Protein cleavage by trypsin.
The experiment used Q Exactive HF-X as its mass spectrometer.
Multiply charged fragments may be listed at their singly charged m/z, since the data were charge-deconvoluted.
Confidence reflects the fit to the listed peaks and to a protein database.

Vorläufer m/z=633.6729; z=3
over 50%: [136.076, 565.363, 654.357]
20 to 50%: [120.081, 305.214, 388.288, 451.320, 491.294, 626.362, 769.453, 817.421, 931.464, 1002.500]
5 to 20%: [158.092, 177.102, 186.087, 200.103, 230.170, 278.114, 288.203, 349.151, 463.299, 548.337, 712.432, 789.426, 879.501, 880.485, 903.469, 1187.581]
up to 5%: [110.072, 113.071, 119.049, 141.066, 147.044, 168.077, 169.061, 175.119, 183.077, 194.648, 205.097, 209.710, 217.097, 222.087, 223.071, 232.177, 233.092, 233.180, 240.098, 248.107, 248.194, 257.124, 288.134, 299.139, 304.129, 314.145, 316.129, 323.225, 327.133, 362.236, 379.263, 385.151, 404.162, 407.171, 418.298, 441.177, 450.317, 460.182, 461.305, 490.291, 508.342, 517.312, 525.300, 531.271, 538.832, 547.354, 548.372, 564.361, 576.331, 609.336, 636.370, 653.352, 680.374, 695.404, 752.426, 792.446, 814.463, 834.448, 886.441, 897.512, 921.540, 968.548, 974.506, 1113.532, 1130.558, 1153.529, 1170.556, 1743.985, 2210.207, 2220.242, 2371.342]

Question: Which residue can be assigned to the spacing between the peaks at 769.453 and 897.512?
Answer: Peak-to-peak difference 128.059; matches glutamine (Q), residue mass 128.059.

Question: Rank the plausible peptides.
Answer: [TMTpro]-WYYNAQGFNK[TMTpro]
P(correct): 99%

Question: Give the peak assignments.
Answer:
m/z 451.320: y1+
m/z 565.363: y2+
m/z 712.432: y3+
m/z 769.453: y4+
m/z 897.512: y5+
m/z 968.548: y6+
m/z 491.294: b1+
m/z 654.357: b2+
m/z 817.421: b3+
m/z 931.464: b4+
m/z 1002.500: b5+
m/z 1130.558: b6+
m/z 1187.581: b7+
m/z 547.354: y2-H2O+
m/z 548.337: y2-NH3+
m/z 695.404: y3-NH3+
m/z 752.426: y4-NH3+
m/z 880.485: y5-NH3+
m/z 1113.532: b6-NH3+
m/z 1170.556: b7-NH3+
m/z 463.299: a1+
m/z 626.362: a2+
m/z 789.426: a3+
m/z 903.469: a4+
m/z 974.506: a5+
m/z 158.092: int. NA-CO
m/z 177.102: int. GF-CO
m/z 186.087: int. NA
m/z 200.103: int. AQ
m/z 205.097: int. GF
m/z 257.124: int. AQG
m/z 278.114: int. YN
m/z 299.139: int. YY-CO
m/z 314.145: int. NAQ
m/z 327.133: int. YY
m/z 349.151: int. YNA
m/z 441.177: int. YYN
m/z 120.081: imm. F
m/z 136.076: imm. Y
m/z 305.214: intact tag

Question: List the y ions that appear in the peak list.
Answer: y1, y2, y3, y4, y5 and y6.

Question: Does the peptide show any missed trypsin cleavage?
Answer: None present.

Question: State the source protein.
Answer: Cytochrome b-c1 complex subunit 7 (LOC103067615, A0A9F2NWJ1), residues 20 to 29.